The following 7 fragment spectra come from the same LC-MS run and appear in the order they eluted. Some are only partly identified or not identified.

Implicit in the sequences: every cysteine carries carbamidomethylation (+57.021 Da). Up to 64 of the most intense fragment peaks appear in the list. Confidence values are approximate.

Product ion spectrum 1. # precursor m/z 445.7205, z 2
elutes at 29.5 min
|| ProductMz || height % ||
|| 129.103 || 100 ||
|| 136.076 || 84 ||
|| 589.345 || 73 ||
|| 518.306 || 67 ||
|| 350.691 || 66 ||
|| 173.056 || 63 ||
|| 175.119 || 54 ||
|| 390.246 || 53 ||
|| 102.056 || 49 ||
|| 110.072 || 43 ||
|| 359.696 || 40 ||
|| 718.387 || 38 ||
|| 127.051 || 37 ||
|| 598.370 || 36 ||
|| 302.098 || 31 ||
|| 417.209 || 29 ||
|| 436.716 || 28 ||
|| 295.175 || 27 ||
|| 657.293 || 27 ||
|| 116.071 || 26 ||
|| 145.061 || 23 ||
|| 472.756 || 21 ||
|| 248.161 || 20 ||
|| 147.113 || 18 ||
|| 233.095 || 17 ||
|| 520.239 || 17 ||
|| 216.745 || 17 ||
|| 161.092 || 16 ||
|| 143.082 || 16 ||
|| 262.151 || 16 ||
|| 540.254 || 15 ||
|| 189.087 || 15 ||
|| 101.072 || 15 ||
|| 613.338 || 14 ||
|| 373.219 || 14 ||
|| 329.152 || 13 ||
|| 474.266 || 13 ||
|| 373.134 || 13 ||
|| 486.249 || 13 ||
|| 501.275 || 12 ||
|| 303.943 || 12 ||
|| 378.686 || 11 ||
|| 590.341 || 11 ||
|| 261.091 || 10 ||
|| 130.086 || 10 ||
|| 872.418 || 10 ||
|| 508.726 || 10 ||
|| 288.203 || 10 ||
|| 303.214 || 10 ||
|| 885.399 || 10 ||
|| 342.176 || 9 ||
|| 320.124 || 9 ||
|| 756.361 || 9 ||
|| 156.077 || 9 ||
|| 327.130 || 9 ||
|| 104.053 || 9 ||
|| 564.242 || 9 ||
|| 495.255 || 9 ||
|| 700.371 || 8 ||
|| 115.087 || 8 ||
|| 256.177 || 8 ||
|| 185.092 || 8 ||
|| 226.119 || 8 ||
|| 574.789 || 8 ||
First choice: EDGARSQK 0.70
Precursor neutral mass: 889.426 Da
Interpreted peaks:
  129.103 y1-18
  589.345 y5
  518.306 y4
  102.056 a1
  302.098 b3
  436.716 precursor-18^2
  295.175 y5^2
  147.113 y1
  101.072 imm(Q)
  373.134 b4
  501.275 y4-17
  130.086 y1-17

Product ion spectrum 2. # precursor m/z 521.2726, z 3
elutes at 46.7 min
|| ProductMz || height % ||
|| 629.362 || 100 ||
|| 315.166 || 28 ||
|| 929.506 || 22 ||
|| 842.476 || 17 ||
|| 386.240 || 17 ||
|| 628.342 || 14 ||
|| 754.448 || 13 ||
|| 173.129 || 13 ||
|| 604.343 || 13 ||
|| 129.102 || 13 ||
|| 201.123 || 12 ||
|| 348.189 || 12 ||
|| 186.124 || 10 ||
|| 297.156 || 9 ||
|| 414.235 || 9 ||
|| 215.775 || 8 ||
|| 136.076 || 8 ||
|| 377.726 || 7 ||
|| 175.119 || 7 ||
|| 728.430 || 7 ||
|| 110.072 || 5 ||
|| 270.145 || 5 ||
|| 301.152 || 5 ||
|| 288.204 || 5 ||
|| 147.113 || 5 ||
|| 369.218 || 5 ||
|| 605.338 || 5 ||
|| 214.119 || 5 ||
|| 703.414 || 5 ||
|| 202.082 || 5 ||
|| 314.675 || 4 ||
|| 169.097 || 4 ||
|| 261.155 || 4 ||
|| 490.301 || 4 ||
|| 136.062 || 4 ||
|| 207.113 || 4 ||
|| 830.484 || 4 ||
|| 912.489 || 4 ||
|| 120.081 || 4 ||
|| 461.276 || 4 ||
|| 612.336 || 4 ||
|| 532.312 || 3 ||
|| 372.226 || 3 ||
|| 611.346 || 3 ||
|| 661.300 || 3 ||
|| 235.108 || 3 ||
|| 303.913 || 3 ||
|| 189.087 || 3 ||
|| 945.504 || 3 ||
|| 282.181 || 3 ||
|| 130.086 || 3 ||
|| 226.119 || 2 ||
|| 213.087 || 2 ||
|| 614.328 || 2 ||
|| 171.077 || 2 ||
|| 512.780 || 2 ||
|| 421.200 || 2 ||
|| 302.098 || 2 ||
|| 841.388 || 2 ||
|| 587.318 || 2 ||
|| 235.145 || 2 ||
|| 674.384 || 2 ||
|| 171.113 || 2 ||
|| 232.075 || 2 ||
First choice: ACKVDSPTVNTTLR 0.90
Chemical formula: C64H112N20O23S | Calculated monoisotopic mass: 1560.7930 Da | Mass error: +1.9 ppm | Backbone bonds with an ion: 7 of 13 | From protein: Kinesin light chain 2 (Klc2, O88448) | Precursor neutral mass: 1560.796 Da
Interpreted peaks:
  604.343 y5
  186.124 y3-18^2
  175.119 y1
  288.204 y2
  703.414 y6
  490.301 y4
  372.226 y3-17
  661.300 b6
  421.200 b8-18^2
  841.388 b8-18
  587.318 y5-17
  232.075 b2

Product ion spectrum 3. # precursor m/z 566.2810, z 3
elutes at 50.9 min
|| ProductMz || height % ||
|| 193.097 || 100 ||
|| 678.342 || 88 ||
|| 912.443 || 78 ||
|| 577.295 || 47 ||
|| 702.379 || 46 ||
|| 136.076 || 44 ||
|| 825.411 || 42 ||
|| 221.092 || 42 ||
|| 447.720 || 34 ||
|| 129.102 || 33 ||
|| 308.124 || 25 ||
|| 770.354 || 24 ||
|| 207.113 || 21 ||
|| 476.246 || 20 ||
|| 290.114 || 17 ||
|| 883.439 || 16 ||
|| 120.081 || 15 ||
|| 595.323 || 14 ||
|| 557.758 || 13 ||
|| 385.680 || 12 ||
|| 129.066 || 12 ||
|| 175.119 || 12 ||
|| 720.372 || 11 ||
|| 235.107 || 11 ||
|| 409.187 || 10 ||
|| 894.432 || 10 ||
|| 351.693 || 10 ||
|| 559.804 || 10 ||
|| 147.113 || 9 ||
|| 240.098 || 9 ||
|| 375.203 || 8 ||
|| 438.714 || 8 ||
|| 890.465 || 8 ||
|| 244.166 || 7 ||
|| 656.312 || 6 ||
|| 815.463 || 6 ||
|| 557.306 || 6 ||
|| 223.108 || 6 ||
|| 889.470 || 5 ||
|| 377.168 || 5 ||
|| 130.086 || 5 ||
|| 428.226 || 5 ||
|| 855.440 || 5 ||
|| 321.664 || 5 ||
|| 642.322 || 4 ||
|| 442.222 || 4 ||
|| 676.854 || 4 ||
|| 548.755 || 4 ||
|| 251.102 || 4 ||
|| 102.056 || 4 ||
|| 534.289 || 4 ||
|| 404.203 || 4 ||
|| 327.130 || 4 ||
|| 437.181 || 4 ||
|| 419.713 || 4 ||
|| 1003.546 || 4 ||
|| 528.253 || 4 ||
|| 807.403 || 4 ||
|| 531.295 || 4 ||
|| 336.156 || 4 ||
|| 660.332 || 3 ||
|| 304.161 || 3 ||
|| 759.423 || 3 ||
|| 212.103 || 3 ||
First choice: EQSYAGPHELYFKK 0.90
Chemical formula: C79H113N19O23 | Calculated monoisotopic mass: 1695.8257 Da | Mass error: -2.6 ppm | Backbone bonds with an ion: 6 of 13 | From protein: Bifunctional UDP-N-acetylglucosamine 2-epimerase/N-acetylmannosamine kinase (Gne, Q3UW64) | Precursor neutral mass: 1695.821 Da
Interpreted peaks:
  136.076 imm(Y)
  129.102 y1-18
  120.081 imm(F)
  595.323 y10^2
  720.372 y12^2
  559.804 y9^2
  147.113 y1
  240.098 b2-18
  130.086 y1-17
  676.854 y11^2
  102.056 a1
  327.130 b3-18
  531.295 y8^2
Probably co-isolated: GYSFTTTAER, charge 2, m/z 566.77; its peaks: y1 175.119, b2 221.092, y2 304.161, b3 308.124, y4 476.246, y5 577.295, y6 678.342, y7 825.411, y8 912.443

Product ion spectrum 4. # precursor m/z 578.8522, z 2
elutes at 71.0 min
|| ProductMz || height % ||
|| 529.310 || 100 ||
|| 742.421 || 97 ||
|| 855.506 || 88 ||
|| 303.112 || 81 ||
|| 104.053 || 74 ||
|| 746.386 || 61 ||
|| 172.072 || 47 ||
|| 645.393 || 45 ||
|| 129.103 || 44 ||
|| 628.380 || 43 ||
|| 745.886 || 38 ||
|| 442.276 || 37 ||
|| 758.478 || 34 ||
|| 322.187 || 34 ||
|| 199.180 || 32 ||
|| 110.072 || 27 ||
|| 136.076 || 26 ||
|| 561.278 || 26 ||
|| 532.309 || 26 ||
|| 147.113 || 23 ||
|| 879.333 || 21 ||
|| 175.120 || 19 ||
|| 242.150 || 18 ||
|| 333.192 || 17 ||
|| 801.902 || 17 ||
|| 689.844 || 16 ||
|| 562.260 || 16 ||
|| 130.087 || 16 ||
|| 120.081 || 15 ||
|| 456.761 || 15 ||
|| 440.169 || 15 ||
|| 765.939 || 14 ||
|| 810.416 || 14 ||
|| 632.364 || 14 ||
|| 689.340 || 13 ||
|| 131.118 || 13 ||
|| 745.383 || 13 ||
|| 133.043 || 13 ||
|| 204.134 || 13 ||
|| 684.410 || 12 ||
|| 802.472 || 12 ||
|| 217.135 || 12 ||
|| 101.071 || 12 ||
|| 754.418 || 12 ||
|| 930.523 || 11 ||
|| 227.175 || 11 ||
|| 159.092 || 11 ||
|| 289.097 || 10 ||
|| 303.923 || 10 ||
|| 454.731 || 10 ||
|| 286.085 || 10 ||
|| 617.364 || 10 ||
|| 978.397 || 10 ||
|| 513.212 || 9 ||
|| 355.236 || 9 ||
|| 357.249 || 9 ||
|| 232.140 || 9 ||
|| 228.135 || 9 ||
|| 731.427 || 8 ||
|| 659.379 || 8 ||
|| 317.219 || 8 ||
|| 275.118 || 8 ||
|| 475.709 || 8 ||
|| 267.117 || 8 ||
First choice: LIQAVGESLVK 0.90
Chemical formula: C52H93N13O16 | Calculated monoisotopic mass: 1155.6863 Da | Mass error: +3.0 ppm | Backbone bonds with an ion: 5 of 10 | From protein: GRIP and coiled-coil domain-containing protein 2 (Gcc2, Q8CHG3) | Precursor neutral mass: 1155.690 Da
Interpreted peaks:
  129.103 y1-18
  199.180 a2
  147.113 y1
  130.087 y1-17
  456.761 y9-18^2
  632.364 y6
  802.472 y8
  101.071 imm(Q)
  930.523 y9
  227.175 b2
  355.236 b3
  731.427 y7
Probably co-isolated: MNKETCDVIINTLGK, charge 3, m/z 579.30; its peaks: y2 204.134, y3 317.219, y5 532.309, y6 645.393, y7 758.478, b7 879.333, b8 978.397

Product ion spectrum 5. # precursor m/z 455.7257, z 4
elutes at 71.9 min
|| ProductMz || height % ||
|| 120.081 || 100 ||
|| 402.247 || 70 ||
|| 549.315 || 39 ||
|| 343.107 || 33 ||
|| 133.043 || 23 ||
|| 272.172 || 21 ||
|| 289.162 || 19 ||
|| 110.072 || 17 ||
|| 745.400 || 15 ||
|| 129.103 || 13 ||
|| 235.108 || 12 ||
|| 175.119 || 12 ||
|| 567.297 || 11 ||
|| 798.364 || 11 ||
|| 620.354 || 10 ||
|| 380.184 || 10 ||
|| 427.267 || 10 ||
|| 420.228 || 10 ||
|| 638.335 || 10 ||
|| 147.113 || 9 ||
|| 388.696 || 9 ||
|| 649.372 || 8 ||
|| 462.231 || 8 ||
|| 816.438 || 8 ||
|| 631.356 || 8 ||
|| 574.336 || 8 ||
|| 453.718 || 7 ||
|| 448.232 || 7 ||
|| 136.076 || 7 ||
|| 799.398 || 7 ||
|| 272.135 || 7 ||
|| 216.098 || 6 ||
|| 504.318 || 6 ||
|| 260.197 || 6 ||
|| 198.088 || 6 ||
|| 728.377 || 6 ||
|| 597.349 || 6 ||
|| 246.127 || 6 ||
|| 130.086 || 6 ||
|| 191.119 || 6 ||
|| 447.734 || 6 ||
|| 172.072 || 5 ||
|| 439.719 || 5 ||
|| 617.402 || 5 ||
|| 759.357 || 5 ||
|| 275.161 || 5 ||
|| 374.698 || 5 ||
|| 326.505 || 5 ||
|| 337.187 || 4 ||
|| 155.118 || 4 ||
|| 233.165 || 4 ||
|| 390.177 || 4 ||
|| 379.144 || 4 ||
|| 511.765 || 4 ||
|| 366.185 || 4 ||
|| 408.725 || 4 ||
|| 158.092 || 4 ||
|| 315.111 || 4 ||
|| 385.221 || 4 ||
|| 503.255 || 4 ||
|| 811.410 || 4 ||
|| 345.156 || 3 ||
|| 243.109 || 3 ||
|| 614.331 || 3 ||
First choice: KFHPEHFVCAFCLK 0.99
Chemical formula: C85H122N22O19S2 | Calculated monoisotopic mass: 1818.8698 Da | Mass error: +2.1 ppm | Backbone bonds with an ion: 8 of 13 | From protein: Paxillin (Pxn, Q8VI36) | Precursor neutral mass: 1818.874 Da
Interpreted peaks:
  120.081 imm(F)
  133.043 imm(C(cam))
  110.072 imm(H)
  129.103 y1-18
  567.297 y4
  798.364 y6
  380.184 b6-17^2
  420.228 y3
  638.335 y5
  147.113 y1
  388.696 b6^2
  462.231 b7^2
  453.718 b7-17^2
  260.197 y2
  130.086 y1-17
  759.357 b6-17
  379.144 int CAF
  511.765 b8^2
  503.255 b8-17^2

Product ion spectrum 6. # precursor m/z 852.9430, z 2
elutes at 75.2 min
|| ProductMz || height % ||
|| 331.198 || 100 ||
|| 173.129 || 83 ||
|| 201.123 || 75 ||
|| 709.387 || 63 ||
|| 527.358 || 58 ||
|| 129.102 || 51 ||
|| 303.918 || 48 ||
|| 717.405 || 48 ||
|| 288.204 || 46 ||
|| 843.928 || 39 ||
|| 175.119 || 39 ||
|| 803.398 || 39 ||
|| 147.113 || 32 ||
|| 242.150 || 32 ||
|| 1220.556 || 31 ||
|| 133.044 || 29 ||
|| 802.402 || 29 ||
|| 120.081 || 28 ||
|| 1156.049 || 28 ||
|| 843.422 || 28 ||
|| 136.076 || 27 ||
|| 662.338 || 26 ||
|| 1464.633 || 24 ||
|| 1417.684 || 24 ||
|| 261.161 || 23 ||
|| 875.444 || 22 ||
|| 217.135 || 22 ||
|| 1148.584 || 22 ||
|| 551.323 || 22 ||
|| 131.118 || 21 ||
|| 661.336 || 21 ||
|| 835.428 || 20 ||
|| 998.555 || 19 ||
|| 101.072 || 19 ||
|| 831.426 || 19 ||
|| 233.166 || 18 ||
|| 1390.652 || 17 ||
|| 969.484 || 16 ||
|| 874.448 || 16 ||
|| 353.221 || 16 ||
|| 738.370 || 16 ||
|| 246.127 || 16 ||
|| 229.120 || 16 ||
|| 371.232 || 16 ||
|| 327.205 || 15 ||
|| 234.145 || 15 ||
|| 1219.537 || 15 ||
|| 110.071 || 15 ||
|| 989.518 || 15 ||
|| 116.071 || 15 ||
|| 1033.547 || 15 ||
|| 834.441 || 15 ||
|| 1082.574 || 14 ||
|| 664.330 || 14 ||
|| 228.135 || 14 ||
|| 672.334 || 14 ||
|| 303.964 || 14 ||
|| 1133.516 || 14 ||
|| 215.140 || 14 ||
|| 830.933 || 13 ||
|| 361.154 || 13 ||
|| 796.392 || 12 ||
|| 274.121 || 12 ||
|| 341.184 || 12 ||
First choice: SAEIRDAETTLTELR 0.90
Chemical formula: C70H121N21O28 | Calculated monoisotopic mass: 1703.8690 Da | Mass error: +1.4 ppm | Backbone bonds with an ion: 5 of 14 | From protein: Keratin, type I cytoskeletal 18 (Krt18, P05784) | Precursor neutral mass: 1703.871 Da
Interpreted peaks:
  709.387 y12^2
  288.204 y2
  175.119 y1
  1417.684 b13
  1148.584 y10
  1033.547 y9
  672.334 b6

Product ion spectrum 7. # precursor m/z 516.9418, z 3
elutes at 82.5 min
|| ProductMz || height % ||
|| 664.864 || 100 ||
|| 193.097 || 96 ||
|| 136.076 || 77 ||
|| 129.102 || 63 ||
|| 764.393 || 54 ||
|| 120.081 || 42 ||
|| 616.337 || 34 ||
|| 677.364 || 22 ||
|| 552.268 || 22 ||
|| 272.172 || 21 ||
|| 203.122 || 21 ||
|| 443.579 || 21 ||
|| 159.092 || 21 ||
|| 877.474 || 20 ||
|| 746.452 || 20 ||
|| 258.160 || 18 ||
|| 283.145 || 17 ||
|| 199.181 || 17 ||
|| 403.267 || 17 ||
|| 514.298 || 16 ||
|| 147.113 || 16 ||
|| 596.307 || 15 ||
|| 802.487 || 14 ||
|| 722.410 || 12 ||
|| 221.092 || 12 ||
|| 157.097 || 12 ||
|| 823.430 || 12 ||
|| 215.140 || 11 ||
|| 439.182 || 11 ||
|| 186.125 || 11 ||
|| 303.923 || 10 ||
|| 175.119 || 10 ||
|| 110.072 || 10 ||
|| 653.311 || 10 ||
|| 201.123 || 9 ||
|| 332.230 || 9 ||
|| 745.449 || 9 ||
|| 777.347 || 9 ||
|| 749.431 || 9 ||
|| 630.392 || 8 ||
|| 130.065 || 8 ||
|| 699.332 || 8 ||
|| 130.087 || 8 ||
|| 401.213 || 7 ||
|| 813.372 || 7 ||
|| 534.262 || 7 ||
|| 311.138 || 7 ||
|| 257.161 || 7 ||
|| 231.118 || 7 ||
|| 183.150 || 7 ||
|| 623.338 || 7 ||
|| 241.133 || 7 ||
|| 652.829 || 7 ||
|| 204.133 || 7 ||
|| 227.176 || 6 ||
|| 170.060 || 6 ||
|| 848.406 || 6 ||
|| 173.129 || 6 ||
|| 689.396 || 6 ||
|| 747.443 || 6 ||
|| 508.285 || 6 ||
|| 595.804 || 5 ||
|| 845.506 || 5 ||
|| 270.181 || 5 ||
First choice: GYPPEDIFNLAGKK 0.90
Chemical formula: C72H109N17O21 | Calculated monoisotopic mass: 1547.7984 Da | Mass error: +3.3 ppm | Backbone bonds with an ion: 6 of 13 | From protein: N-acetylneuraminate-9-phosphate synthase (Nans, Q99J77) | Precursor neutral mass: 1547.804 Da
Interpreted peaks:
  664.864 y12^2
  193.097 a2
  136.076 imm(Y)
  129.102 y1-18
  120.081 imm(F)
  616.337 y11^2
  552.268 int PPEDI
  443.579 y12^3
  403.267 y4
  147.113 y1
  221.092 b2
  439.182 int PPED
  332.230 y3
  630.392 y6
  699.332 int PPEDIF
  130.087 y1-17
  257.161 int AGK
Probably co-isolated: GVLSYLEPR, charge 2, m/z 517.29; its peaks: b2 157.097, y1 175.119, b3 270.181, y2 272.172, y3 401.213, y4 514.298, y5 677.364, y6 764.393, y7 877.474

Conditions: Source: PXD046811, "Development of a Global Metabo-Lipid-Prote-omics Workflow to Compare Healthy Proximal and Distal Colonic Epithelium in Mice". The specimen is from Mus musculus. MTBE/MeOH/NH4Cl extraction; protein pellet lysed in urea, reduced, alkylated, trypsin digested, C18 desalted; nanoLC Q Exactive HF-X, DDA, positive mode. Sample conditions: genotype: wild type; health: healthy. Proteolysis: trypsin. The instrument in this experiment was Q Exactive HF-X; ions were fragmented by HCD.